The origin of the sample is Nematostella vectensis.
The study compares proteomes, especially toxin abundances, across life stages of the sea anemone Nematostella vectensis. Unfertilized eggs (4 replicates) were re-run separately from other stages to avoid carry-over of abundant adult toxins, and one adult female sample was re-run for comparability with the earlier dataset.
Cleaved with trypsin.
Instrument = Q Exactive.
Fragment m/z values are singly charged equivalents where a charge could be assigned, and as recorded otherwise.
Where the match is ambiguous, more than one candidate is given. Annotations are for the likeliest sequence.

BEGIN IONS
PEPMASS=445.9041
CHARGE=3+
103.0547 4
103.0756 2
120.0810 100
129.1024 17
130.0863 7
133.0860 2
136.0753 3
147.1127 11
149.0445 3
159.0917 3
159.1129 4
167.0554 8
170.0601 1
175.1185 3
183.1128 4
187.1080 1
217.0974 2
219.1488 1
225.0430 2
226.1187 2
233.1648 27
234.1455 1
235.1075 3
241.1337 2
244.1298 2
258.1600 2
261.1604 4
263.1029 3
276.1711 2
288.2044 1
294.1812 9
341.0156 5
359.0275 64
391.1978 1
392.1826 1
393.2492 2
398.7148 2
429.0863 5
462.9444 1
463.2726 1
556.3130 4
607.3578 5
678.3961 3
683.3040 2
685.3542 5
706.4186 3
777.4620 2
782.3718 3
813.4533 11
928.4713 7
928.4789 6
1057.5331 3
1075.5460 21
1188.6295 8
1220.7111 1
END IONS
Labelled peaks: 147.1127 (y1 +K); 294.1812 (y2 +F); 393.2492 (y3 +V); 556.3130 (y4 +Y); 685.3542 (y5 +E); 813.4533 (y6 +K); 928.4789 (y7 +D); 1075.5460 (y8 +F); 1188.6295 (y9 +L); 261.1604 (b2 +FL); 129.1024 (y1-H2O); 130.0863 (y1-NH3); 276.1711 (y2-H2O); 398.7148 (y6-NH3++); 1057.5331 (y8-H2O); 233.1648 (a2); 235.1075 (int(FD-CO)); 244.1298 (int(DK)); 263.1029 (int(FD)); 391.1978 (int(FDK)); 392.1826 (int(EYV)); 120.0810 (immonium F); 136.0753 (immonium Y)
Putative peptide: FLFDKEYVFK, probability 0.99
PTMs: none
Elemental formula: C68H94N12O16
Share of listed intensity explained: 63%
Cleavages seen: 9 of 9
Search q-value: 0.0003
Protein match: peptidylprolyl isomerase (NEMVEDRAFT_v1g232358, A7RWJ0)
Precursor neutral mass: 1334.690 Da
Order not shown by the fragments: none